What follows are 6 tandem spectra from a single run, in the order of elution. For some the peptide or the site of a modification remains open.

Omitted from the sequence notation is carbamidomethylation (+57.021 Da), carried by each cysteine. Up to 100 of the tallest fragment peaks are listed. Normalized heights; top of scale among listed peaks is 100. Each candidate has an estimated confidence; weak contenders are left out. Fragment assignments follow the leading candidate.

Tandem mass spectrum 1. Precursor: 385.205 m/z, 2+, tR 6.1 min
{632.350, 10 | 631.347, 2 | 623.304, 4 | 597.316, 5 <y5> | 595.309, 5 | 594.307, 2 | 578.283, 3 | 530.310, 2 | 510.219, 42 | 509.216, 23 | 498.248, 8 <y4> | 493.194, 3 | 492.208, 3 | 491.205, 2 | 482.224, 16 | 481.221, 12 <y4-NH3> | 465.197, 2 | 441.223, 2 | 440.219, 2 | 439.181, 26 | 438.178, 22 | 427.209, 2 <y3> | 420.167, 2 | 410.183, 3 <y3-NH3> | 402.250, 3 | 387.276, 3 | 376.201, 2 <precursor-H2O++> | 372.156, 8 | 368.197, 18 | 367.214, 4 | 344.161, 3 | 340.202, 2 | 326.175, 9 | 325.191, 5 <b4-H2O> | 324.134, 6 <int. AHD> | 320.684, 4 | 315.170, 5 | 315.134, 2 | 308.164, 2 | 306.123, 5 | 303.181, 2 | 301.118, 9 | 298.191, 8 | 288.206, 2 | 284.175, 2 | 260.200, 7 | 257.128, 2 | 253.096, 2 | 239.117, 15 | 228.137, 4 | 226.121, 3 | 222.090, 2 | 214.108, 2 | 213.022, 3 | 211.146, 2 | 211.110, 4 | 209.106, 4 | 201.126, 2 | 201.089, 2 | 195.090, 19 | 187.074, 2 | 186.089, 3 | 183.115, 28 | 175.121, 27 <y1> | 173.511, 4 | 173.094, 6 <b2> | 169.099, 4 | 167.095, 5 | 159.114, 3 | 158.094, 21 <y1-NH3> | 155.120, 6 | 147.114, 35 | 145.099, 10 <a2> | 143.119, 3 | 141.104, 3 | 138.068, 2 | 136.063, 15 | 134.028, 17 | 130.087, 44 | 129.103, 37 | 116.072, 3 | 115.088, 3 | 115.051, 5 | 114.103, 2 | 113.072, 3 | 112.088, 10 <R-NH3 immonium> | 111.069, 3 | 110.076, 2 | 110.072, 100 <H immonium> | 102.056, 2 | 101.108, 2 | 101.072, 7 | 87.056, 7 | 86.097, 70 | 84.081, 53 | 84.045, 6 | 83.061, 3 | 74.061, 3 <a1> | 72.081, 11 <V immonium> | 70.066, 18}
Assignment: TAVAHDR
Probability correct: 35%

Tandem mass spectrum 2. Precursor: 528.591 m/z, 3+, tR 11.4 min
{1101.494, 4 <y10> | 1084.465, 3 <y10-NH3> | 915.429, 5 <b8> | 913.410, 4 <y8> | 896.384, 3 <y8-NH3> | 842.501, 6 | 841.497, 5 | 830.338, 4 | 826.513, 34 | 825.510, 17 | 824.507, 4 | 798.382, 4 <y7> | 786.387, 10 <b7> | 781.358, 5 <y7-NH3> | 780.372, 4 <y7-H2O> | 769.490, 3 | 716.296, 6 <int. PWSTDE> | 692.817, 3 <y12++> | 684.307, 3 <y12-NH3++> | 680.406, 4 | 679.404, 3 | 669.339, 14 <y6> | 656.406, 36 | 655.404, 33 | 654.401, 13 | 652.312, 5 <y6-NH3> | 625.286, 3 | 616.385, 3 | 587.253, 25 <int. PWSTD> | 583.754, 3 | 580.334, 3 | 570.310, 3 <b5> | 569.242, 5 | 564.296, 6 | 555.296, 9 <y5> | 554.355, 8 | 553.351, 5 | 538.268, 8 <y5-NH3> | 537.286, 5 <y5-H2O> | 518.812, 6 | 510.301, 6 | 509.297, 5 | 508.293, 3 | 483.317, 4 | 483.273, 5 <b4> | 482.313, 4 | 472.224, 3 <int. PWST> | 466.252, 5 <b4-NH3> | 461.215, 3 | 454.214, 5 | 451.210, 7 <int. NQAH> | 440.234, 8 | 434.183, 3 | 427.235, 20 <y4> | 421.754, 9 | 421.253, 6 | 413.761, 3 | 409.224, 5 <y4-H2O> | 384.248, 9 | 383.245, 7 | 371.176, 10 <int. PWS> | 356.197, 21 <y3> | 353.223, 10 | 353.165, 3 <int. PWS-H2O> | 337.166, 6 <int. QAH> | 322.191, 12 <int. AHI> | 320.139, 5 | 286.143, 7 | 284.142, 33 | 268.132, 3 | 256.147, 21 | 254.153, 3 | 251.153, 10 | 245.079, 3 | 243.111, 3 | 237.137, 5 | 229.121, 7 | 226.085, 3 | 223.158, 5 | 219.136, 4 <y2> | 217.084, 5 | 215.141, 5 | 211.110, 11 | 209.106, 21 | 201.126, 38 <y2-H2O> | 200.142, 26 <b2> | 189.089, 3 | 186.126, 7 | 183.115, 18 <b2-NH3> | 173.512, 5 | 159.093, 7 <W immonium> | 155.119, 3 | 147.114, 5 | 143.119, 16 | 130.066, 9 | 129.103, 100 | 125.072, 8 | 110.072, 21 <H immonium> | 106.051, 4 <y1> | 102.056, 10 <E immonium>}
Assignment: AKPWSTDENQAHIS
Probability correct: 99%
Theoretical neutral mass: 1582.7376 Da
Explained intensity: 37%

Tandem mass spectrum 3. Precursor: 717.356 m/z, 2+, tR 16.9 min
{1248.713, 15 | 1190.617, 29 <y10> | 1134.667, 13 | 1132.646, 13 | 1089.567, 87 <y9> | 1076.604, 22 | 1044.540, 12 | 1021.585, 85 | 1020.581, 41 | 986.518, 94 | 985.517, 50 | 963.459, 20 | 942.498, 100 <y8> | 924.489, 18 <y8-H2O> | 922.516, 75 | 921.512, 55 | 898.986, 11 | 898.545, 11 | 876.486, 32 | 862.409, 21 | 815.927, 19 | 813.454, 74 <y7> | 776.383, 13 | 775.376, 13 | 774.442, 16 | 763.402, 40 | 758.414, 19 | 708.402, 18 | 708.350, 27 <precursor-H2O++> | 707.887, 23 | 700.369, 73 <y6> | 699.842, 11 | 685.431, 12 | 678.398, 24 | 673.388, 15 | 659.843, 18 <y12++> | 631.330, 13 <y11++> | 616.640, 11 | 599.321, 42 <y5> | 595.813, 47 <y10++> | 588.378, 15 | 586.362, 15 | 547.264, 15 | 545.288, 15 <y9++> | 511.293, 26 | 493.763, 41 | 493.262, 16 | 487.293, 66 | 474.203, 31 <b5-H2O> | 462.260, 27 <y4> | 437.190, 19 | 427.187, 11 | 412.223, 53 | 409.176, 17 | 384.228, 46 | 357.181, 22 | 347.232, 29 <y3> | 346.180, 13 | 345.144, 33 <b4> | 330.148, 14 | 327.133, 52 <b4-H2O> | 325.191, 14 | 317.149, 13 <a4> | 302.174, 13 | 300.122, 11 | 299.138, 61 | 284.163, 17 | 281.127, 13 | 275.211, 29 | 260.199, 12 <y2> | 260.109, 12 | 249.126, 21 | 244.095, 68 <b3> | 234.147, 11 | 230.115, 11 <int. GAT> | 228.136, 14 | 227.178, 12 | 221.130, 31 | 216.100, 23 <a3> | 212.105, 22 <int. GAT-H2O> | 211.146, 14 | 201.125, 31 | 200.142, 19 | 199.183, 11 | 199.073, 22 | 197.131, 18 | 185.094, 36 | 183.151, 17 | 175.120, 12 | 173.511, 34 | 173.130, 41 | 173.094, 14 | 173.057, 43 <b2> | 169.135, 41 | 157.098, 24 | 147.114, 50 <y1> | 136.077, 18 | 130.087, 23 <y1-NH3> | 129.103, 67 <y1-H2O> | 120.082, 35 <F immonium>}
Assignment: N[Deamidated]GATFELTHDSLK
Probability correct: 99%
Theoretical neutral mass: 1432.6834 Da
Explained intensity: 38%

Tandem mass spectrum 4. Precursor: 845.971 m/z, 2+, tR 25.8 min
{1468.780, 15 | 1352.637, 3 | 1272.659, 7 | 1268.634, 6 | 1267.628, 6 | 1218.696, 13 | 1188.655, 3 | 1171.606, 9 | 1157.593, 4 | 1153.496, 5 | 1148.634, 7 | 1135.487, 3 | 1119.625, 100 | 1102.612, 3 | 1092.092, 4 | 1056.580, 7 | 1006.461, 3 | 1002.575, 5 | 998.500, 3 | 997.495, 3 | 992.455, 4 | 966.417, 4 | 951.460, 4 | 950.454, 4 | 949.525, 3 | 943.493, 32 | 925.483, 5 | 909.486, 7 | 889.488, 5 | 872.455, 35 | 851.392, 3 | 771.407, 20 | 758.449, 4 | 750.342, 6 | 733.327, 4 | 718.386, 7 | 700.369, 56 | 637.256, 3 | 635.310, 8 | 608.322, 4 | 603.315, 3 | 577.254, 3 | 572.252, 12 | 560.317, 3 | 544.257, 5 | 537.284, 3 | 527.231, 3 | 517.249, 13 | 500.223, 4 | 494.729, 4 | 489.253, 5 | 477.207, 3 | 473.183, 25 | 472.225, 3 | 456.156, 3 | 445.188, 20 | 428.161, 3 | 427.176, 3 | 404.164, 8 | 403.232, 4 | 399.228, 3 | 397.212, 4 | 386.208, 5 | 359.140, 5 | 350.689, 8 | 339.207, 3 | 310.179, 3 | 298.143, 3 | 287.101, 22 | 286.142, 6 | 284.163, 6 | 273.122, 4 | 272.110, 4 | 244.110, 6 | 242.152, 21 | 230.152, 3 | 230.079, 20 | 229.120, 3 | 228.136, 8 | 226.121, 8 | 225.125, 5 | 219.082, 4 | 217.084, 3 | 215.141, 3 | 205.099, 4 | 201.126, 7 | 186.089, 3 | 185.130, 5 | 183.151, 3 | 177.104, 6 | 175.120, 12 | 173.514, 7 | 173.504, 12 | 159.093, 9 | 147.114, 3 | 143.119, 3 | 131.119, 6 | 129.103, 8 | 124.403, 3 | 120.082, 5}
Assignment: not identified

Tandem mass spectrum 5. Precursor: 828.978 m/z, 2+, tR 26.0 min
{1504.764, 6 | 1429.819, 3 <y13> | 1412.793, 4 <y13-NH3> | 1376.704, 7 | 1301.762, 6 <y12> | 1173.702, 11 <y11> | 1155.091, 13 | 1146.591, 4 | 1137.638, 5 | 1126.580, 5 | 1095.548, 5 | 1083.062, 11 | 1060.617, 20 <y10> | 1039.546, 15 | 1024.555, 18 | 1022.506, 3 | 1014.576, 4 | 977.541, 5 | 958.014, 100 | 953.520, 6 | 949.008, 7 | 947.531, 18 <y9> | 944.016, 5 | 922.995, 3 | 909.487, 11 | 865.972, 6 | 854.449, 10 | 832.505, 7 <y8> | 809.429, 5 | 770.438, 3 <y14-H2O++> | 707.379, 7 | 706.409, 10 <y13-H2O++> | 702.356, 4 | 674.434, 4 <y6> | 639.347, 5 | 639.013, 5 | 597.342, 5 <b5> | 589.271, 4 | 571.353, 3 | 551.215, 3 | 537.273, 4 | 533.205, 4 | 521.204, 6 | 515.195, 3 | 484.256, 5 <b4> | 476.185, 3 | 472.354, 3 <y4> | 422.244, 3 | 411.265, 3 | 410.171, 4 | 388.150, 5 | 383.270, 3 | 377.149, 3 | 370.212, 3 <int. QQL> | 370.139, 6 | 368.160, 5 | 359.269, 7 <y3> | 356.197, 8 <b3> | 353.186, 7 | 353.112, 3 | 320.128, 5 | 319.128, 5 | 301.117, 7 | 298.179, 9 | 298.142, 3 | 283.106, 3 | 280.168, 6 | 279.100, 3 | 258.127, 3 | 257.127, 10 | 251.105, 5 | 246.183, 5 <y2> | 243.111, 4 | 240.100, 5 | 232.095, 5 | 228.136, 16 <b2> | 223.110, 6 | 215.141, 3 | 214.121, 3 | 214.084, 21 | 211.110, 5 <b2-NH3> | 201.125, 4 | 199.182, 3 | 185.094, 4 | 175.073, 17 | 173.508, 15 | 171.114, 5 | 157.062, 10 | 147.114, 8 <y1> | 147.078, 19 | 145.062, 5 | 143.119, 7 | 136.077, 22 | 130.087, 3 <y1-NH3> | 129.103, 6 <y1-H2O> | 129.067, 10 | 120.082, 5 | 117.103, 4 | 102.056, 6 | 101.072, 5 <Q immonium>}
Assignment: VQQQLIDSAAMILVK
Probability correct: 75%

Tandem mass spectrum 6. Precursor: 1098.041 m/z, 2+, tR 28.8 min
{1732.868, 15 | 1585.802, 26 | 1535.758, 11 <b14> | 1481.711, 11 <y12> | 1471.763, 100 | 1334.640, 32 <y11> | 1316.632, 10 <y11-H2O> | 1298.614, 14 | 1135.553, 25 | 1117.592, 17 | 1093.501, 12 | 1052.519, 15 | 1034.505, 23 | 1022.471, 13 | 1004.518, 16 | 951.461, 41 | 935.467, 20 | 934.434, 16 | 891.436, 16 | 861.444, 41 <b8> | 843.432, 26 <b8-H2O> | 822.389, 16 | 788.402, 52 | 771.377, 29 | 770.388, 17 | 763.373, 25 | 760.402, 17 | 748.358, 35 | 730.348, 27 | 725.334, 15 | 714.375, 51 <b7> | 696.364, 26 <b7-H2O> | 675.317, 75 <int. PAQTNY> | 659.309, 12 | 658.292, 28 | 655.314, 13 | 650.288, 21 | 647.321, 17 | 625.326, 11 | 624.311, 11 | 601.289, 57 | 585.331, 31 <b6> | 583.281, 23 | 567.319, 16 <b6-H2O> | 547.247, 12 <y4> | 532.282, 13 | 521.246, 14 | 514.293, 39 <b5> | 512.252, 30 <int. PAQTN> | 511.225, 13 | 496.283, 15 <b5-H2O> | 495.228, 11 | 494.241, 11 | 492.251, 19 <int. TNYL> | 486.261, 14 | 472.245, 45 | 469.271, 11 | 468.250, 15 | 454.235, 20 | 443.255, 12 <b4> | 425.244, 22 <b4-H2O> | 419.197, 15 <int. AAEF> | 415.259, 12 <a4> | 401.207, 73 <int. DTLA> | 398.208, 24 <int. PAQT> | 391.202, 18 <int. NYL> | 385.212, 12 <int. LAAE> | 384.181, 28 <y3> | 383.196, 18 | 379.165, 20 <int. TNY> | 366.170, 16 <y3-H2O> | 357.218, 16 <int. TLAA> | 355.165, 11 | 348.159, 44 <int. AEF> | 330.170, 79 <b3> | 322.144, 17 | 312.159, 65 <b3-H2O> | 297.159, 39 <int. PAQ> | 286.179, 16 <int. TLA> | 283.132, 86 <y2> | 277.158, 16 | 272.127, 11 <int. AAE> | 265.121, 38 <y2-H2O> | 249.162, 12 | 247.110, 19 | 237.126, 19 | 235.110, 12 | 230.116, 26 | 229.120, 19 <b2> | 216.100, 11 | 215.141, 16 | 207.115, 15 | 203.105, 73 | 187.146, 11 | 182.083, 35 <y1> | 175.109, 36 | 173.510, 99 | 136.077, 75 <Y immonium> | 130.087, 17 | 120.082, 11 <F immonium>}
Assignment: IDTLAAEFPAQTNYLYTTY
Probability correct: 99%
Theoretical neutral mass: 2194.0470 Da
Explained intensity: 47%

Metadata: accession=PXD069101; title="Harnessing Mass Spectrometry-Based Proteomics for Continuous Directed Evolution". The sample was prepared from Saccharomyces cerevisiae. Sample details: method: nano C18 LC, Orbitrap Fusion DDA, label-free. The proteins had been digested by trypsin. Acquired with HCD fragmentation.